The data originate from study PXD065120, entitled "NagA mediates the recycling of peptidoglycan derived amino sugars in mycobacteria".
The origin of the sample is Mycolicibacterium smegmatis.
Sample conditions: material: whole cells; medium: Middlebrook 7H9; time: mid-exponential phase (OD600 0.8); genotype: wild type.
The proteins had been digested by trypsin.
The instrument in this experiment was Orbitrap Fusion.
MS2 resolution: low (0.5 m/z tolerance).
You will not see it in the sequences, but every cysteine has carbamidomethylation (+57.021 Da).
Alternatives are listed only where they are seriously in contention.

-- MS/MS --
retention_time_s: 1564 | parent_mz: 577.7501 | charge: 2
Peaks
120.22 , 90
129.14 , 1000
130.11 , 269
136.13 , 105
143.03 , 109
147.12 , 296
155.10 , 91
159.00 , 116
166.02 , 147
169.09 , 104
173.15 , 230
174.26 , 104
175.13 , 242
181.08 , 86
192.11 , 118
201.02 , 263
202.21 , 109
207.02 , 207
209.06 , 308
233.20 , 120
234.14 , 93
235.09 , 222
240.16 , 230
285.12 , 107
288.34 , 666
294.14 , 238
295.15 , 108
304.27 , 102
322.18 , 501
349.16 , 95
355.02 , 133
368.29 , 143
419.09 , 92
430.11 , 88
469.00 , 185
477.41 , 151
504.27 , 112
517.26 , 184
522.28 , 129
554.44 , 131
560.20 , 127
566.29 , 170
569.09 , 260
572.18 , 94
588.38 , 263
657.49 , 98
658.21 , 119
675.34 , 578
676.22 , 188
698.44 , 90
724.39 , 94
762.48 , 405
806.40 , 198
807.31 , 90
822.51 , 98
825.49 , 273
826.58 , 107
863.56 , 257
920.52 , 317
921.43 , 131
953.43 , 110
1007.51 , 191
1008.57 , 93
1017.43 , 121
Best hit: M(+15.99)SGGMSANDLR
Estimated confidence: 99%
Other possibilities: none in contention
Mods: oxidation on M1
Share of listed intensity explained: 33%
Bond coverage: 9 of 10
Precursor neutral mass: 1153.486 Da
Order not shown by the fragments: N8-D9
Fragment ions:
y(1) 175.13
y(2) 288.34
y(4) 517.26
y(5) 588.38
y(6) 675.34
y(7) 806.40
y(8) 863.56
y(9) 920.52
y(10) 1007.51
y(10)++ 504.27
b(2) 235.09
b(4) 349.16
a(2) 207.02
y(6) isotope 676.22
y(7) isotope 807.31
y(9) isotope 921.43
y(10) isotope 1008.57